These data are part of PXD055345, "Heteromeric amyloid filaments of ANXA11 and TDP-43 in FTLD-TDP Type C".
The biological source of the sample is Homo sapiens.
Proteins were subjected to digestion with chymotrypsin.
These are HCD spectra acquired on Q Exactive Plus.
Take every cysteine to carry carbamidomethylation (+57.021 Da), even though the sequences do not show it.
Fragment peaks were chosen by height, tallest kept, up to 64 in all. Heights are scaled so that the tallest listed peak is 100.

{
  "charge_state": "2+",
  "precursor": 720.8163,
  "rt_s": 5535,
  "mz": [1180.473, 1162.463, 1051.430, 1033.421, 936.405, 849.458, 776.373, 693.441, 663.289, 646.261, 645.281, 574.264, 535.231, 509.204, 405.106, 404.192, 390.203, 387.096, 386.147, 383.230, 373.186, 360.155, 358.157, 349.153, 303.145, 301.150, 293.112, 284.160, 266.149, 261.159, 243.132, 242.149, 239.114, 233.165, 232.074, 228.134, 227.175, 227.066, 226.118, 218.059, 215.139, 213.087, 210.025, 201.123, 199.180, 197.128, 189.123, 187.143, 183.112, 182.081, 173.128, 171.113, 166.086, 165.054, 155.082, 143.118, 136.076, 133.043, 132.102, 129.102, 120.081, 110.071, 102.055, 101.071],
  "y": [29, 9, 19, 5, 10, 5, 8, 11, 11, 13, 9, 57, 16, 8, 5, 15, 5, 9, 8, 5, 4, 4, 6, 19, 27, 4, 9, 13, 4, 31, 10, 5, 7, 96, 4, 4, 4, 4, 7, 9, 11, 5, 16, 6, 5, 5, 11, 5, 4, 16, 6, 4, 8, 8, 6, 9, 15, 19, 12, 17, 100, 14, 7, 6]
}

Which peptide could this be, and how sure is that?
FLEDCIQMTHF [very high]

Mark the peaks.
120.081 F immonium, 233.165 a2, 261.159 b2, 1180.473 y9, 303.145 y2, 133.043 C(cam) immonium, 1051.430 y8, 535.231 y4, 404.192 y3, 110.071 H immonium, 646.261 y5-NH3, 663.289 y5, 215.139 internal LE-CO, 936.405 y7, 243.132 internal LE, 387.096 internal EDC-H2O, 1162.463 y9-H2O, 645.281 y5-H2O, 776.373 y6, 166.086 y1, 102.055 E immonium, 239.114 internal TH, 358.157 internal LED, 101.071 Q immonium, 405.106 internal EDC, 390.203 b3, 1033.421 y8-H2O, 242.149 internal IQ

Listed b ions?
b2 and b3.

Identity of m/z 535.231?
Peak m/z 535.231 -> y4: the last 4 residues (MTHF), charge 1+.

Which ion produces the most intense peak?
The ion at m/z 120.081 is F immonium, corresponding to the immonium ion of phenylalanine.

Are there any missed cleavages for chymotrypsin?
The enzyme failed to cut after F1 and L2, giving a count of 2.